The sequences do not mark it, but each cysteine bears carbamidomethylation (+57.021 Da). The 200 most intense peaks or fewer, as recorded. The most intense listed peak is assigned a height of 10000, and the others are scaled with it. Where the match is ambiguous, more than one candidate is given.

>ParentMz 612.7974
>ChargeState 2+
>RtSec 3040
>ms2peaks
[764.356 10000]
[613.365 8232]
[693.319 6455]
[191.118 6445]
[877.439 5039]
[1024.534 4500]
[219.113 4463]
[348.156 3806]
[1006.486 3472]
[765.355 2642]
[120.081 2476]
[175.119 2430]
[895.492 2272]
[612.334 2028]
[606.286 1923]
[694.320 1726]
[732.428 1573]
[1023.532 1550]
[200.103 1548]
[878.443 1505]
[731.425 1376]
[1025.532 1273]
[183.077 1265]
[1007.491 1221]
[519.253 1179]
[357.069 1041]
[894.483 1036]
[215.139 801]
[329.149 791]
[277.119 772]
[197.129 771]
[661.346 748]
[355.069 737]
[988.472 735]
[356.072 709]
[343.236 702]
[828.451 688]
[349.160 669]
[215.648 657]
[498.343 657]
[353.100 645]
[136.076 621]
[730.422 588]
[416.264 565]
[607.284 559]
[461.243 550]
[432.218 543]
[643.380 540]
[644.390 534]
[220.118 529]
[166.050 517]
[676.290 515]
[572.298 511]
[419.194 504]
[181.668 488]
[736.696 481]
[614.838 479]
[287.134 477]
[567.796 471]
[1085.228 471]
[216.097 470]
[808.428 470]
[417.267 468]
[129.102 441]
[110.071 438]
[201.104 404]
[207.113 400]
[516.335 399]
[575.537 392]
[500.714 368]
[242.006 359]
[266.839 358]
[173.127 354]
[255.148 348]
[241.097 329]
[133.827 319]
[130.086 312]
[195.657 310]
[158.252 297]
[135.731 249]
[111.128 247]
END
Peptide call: AFEIASSSGAER
Confidence: confident, 99%
Other contenders: nothing close
Elemental formula: C51H81N15O20
Calculated monoisotopic mass: 1223.5782 Da
Precursor error: +1.6 ppm
Intensity explained: 55%
Source protein: Oligopeptide-binding protein OppA (oppA, P9WGU5)
Position in protein: 188-199
Precursor neutral mass: 1223.580 Da
Peak annotations: y1+ at 175.119, y4+ at 432.218, y5+ at 519.253, y6+ at 606.286, y7+ at 693.319, y8+ at 764.356, y9+ at 877.439, y10+ at 1006.486, b2+ at 219.113, b3+ at 348.156, b4+ at 461.243, y2-NH3+ at 287.134, y7-NH3+ at 676.290, y10-H2O+ at 988.472, b2-H2O+ at 201.104, a2+ at 191.118, SGA internal at 216.097, FE internal at 277.119, immonium F at 120.081, b2+ M+1 at 220.118, b3+ M+1 at 349.160, y6+ M+1 at 607.284, y7+ M+1 at 694.320, y8+ M+1 at 765.355, y9+ M+1 at 878.443, y10+ M+1 at 1007.491

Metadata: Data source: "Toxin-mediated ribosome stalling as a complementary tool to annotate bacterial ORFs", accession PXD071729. The sample material stems from Mycobacterium tuberculosis H37Rv. Protease: trypsin. The experiment used Orbitrap Eclipse as its mass spectrometer.